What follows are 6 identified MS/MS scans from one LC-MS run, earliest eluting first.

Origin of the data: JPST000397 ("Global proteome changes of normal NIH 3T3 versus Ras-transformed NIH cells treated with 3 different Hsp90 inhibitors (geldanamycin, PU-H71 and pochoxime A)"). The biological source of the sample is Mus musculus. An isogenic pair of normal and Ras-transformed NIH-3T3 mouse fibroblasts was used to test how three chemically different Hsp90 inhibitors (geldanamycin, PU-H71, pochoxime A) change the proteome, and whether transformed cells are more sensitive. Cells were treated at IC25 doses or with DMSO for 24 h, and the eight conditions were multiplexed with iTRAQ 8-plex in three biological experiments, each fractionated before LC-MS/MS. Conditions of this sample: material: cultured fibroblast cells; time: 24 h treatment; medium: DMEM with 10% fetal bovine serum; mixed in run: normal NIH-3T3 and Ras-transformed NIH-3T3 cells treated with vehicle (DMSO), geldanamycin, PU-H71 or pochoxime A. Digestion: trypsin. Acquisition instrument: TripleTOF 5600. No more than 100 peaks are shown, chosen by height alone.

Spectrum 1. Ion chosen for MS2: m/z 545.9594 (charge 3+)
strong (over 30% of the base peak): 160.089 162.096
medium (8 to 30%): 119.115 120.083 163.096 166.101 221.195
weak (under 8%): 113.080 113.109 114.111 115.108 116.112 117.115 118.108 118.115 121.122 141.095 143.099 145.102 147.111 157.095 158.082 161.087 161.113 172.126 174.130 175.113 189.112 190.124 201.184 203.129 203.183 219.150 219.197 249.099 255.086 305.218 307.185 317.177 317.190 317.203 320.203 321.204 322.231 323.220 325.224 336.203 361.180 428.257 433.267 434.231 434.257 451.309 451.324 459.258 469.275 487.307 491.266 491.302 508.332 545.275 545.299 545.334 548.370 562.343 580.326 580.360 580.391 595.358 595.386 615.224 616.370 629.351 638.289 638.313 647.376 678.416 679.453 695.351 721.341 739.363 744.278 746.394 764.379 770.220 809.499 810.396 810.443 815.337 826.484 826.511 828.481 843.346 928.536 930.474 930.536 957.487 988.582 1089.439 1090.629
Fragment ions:
451.324  y1 +K[+304.2054]
580.360  y2 +E
826.511  y4 +FV
434.257  b1 +[+304.2054]-E
638.313  b3 +GM[+15.9949]
739.363  b4 +T
810.396  b5 +A
562.343  y2-H2O
721.341  b4-H2O
113.109  tag reporter
114.111  tag reporter
115.108  tag reporter
116.112  tag reporter
117.115  tag reporter
118.108  tag reporter
118.115  tag reporter
119.115  tag reporter
121.122  tag reporter
Candidate peptides: {"[+304.2054]-EGM[+15.9949]TAFVEK[+304.2054]": "90%"}
Modifications: an iTRAQ 8-plex tag on the N-terminus, oxidation on M3 and an iTRAQ 8-plex tag on K9
Theoretical neutral mass: 1634.8799 Da
Observed mass: 1634.856 Da
Order not shown by the fragments: G2-M3, F6-V7

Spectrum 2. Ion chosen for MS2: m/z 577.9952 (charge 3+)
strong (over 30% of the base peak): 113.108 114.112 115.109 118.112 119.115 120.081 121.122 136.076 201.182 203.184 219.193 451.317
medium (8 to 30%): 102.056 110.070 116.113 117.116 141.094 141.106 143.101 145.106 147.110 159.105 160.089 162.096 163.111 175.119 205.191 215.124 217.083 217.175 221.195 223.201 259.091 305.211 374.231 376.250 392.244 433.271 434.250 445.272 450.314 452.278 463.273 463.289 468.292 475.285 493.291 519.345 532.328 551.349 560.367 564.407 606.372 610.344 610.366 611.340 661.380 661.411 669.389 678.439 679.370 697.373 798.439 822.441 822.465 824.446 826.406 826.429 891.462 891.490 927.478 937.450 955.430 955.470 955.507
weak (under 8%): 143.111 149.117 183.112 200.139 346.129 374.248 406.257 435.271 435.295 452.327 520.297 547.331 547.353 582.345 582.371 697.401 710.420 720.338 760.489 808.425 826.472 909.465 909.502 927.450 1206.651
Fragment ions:
451.317  y1 +K[+304.2054]
564.407  y2 +I
678.439  y3 +N
392.244  b1 +[+304.2054]-S
463.289  b2 +A
610.344  b3 +F
697.373  b4 +S
826.429  b5 +E
955.470  b6 +E
661.411  y3-NH3
760.489  y4-NH3
445.272  b2-H2O
679.370  b4-H2O
808.425  b5-H2O
937.450  b6-H2O
435.295  a2
582.345  a3
669.389  a4
102.056  immonium E
305.211  intact tag
113.108  tag reporter
114.112  tag reporter
115.109  tag reporter
116.113  tag reporter
117.116  tag reporter
118.112  tag reporter
119.115  tag reporter
121.122  tag reporter
Candidate peptides: {"[+304.2054]-SAFSEEVNIK[+304.2054]": "99%"}
Modifications: an iTRAQ 8-plex tag on the N-terminus and an iTRAQ 8-plex tag on K10
Theoretical neutral mass: 1730.9664 Da
Observed mass: 1730.964 Da
Order not shown by the fragments: none

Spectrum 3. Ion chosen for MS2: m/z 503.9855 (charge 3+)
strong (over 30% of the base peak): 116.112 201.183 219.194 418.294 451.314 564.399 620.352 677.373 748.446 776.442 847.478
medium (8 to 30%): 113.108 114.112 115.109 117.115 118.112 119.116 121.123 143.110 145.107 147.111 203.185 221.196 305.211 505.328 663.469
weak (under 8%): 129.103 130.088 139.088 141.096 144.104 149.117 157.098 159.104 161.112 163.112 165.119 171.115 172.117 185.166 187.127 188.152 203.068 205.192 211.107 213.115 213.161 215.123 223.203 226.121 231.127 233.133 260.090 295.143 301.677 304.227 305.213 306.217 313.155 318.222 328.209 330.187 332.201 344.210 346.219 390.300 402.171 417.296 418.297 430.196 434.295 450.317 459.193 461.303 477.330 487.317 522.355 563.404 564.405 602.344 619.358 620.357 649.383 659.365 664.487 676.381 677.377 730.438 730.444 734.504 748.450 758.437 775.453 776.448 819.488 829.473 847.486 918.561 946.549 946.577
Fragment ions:
451.314  y1 +K[+304.2054]
564.405  y2 +L
663.469  y3 +V
734.504  y4 +A
417.296  y5++ +V
418.294  b1 +[+304.2054]-L
620.357  b3 +SD
677.373  b4 +G
776.442  b5 +V
847.478  b6 +A
946.549  b7 +V
434.295  y1-NH3
487.317  b2-H2O
602.344  b3-H2O
659.365  b4-H2O
758.437  b5-H2O
829.473  b6-H2O
390.300  a1
477.330  a2
649.383  a4
748.446  a5
819.488  a6
203.068  int. SD
305.211  intact tag
113.108  tag reporter
114.112  tag reporter
115.109  tag reporter
116.112  tag reporter
117.115  tag reporter
118.112  tag reporter
119.116  tag reporter
121.123  tag reporter
306.217  intact tag iso1
Candidate peptides: {"[+304.2054]-LSDGVAVLK[+304.2054]": "99%"}
Modifications: an iTRAQ 8-plex tag on the N-terminus and an iTRAQ 8-plex tag on K9
Theoretical neutral mass: 1508.9388 Da
Observed mass: 1508.935 Da
Order not shown by the fragments: S2-D3

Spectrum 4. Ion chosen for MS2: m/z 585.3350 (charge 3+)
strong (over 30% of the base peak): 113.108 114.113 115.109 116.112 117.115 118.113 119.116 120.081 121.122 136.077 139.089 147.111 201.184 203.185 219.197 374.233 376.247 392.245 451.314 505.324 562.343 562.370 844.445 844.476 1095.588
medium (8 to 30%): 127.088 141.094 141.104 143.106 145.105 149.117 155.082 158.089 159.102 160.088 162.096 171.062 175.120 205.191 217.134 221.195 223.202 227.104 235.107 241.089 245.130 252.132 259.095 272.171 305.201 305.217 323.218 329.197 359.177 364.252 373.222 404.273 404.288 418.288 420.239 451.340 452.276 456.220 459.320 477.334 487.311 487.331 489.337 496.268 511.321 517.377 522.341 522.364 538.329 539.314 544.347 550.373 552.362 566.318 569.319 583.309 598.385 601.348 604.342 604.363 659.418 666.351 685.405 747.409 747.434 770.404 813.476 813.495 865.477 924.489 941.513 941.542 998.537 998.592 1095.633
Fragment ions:
175.120  y1 +R
272.171  y2 +P
373.222  y3 +T
747.409  y6 +FNI
844.476  y7 +P
941.513  y8 +P
998.537  y9 +G
1095.588  y10 +P
392.245  b1 +[+304.2054]-S
505.324  b2 +L
562.343  b3 +G
813.476  b6 +PPG
158.089  y1-NH3
583.309  y5-NH3
924.489  y8-NH3
487.311  b2-H2O
544.347  b3-H2O
364.252  a1
477.334  a2
252.132  int. GPP
456.220  int. PPFN
113.108  tag reporter
114.113  tag reporter
115.109  tag reporter
116.112  tag reporter
117.115  tag reporter
118.113  tag reporter
119.116  tag reporter
121.122  tag reporter
Candidate peptides: {"[+304.2054]-SLGPPGPPFNITPR": "99%"}
Modifications: an iTRAQ 8-plex tag on the N-terminus
Theoretical neutral mass: 1752.9830 Da
Observed mass: 1752.983 Da
Order not shown by the fragments: F9-I11

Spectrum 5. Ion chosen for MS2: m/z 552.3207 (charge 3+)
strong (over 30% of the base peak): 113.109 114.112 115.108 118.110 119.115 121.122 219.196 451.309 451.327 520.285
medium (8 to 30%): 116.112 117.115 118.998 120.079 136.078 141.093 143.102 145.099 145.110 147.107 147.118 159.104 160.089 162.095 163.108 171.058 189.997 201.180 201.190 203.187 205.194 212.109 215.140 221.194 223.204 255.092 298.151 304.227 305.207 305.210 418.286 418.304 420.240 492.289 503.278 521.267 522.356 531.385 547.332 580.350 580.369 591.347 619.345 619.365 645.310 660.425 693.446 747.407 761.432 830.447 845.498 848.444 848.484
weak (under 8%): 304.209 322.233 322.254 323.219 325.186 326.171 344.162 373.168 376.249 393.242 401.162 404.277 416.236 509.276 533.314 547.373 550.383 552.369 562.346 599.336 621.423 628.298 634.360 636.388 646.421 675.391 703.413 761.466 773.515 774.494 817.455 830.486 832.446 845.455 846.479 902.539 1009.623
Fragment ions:
451.327  y1 +K[+304.2054]
522.356  y2 +A
621.423  y3 +V
619.345  y8++
418.304  b1 +[+304.2054]-I
531.385  b2 +L
646.421  b3 +D
761.432  b4 +D
113.109  tag reporter
114.112  tag reporter
115.108  tag reporter
116.112  tag reporter
117.115  tag reporter
118.110  tag reporter
119.115  tag reporter
121.122  tag reporter
Candidate peptides: {"[+304.2054]-ILDDIC[+57.0215]VAK[+304.2054]": "90%"}
Modifications: an iTRAQ 8-plex tag on the N-terminus, carbamidomethylation on C6 and an iTRAQ 8-plex tag on K9
Theoretical neutral mass: 1653.9585 Da
Observed mass: 1653.940 Da
Order not shown by the fragments: I5-C6

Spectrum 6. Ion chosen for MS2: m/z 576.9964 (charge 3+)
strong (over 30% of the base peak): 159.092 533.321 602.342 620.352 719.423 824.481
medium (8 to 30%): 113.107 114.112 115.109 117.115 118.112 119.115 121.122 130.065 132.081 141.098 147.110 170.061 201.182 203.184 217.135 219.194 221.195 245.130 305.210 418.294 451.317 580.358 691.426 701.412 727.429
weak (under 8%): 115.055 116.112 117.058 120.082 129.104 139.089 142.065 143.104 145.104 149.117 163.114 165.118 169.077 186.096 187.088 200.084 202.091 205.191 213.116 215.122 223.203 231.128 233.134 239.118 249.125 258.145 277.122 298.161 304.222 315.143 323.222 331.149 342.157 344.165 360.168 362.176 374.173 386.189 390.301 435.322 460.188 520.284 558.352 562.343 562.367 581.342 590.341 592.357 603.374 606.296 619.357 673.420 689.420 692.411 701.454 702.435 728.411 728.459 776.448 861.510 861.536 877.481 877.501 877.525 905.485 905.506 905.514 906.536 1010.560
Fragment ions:
451.317  y1 +K[+304.2054]
580.358  y2 +E
727.429  y3 +F
824.481  y4 +P
1010.560  y5 +W
418.294  b1 +[+304.2054]-I
533.321  b2 +D
620.352  b3 +S
719.423  b4 +V
905.506  b5 +W
562.343  y2-H2O
602.342  b3-H2O
701.412  b4-H2O
390.301  a1
592.357  a3
691.426  a4
877.501  a5
217.135  int. PF-CO
245.130  int. PF
159.092  immonium W
305.210  intact tag
113.107  tag reporter
114.112  tag reporter
115.109  tag reporter
116.112  tag reporter
117.115  tag reporter
118.112  tag reporter
119.115  tag reporter
121.122  tag reporter
Candidate peptides: {"[+304.2054]-IDSVWPFEK[+304.2054]": "99%"}
Modifications: an iTRAQ 8-plex tag on the N-terminus and an iTRAQ 8-plex tag on K9
Theoretical neutral mass: 1727.9708 Da
Observed mass: 1727.967 Da
Order not shown by the fragments: none